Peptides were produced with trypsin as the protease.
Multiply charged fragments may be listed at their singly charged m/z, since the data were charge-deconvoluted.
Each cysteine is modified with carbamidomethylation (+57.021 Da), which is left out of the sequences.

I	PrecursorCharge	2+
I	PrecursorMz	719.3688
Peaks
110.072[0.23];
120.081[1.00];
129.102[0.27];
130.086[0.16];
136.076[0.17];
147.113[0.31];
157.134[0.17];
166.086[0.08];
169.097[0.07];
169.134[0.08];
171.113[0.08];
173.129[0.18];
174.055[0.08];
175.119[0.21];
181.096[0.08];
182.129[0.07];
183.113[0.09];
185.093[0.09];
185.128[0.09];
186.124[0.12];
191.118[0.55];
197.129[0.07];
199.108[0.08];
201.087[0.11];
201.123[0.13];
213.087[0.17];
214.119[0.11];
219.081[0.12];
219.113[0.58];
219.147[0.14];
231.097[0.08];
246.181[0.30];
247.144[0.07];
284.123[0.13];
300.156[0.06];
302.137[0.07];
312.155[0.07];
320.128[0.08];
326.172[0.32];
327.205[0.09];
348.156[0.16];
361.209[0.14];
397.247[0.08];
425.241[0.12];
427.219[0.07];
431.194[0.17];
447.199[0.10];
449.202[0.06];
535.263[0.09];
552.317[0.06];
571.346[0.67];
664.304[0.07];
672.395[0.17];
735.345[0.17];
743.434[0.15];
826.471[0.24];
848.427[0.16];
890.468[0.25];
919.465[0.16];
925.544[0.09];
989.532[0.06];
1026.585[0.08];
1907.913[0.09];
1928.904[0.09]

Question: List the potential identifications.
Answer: FAETVM[Oxidation]ATPLDVK
Certainty: very high

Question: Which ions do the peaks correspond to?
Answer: 147.11 = y1, 246.18 = y2, 361.21 = y3, 571.35 = y5, 672.40 = y6, 743.43 = y7, 890.47 = y8, 989.53 = y9, 219.11 = b2, 348.16 = b3, 449.20 = b4, 129.10 = y1-H2O, 130.09 = y1-NH3, 826.47 = y8-CH4SO, 1026.59 = y10-CH4SO, 431.19 = b4-H2O, 191.12 = a2, 171.11 = internal TP-CO, 173.13 = internal TV-CO, 181.10 = internal TP-H2O, 183.11 = internal TV-H2O, 199.11 = internal TP, 201.09 = internal AE, 201.12 = internal TV, 213.09 = internal ET-H2O, 219.08 = internal M[Oxidation]A, 231.10 = internal ET, 284.12 = internal AET-H2O, 302.14 = internal AET, 320.13 = internal M[Oxidation]AT, 326.17 = internal PLD, 425.24 = internal PLDV, 427.22 = internal TPLD, 120.08 = F immonium

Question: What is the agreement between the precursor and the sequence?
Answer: The theoretical value, m/z 719.3683, yields a relative error of +0.6 ppm.